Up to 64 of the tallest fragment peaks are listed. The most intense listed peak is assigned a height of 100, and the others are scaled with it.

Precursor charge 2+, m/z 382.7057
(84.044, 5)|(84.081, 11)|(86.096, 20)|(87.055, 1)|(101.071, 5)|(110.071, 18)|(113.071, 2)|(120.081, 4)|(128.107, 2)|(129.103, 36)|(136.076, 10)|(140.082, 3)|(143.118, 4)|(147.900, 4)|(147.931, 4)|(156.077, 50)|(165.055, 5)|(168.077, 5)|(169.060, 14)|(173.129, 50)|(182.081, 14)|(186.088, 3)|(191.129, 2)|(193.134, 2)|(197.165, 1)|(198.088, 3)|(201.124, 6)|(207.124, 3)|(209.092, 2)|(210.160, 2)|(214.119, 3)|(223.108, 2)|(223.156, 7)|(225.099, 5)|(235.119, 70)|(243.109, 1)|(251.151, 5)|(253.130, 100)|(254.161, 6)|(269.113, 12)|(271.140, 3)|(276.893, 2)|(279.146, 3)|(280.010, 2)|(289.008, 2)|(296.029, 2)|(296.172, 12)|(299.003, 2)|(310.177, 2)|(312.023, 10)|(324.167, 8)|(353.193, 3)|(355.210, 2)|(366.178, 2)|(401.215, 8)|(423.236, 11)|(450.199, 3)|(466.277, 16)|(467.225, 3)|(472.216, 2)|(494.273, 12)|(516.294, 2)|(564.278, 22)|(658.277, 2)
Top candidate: QGGVGIPH 99%
PTMs: none
Error: -1.1 ppm
Cleavages seen: 5 of 7
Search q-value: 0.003
Observed mass: 763.397 Da
Peptide ends: one end was not made by the enzyme
Residues the ladder does not order: Q1-G2, G5-I6
Annotated peaks: 84.04 [immonium Q-NH3] | 86.10 [immonium L/I] | 101.07 [a(1)] | 110.07 [immonium H] | 156.08 [y(1)] | 168.08 [b(2)-H2O] | 169.06 [b(2)-NH3] | 186.09 [b(2)] | 214.12 [internal GGV] | 225.10 [b(3)-H2O] | 235.12 [y(2)-H2O] | 243.11 [b(3)] | 253.13 [y(2)] | 271.14 [internal GGVG] | 324.17 [b(4)-H2O] | 423.24 [y(4)] | 494.27 [b(6)-H2O]

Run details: Origin (species): Caenorhabditis elegans. The sample: strain: syp-4::ha(ie29); gfp::cosa-1(meIs8); genotype: HA-tagged SYP-4, GFP-tagged COSA-1; material: meiotic nuclei from germline; time: young adult (48 hours after L1); medium: peptone-enriched nematode growth medium with E. coli OP50; treatment: bait: anti-HA antibody (SYP-4::HA); extract: anti-HA immunoprecipitation, in-gel digestion. Enzymatic digestion was performed using chymotrypsin.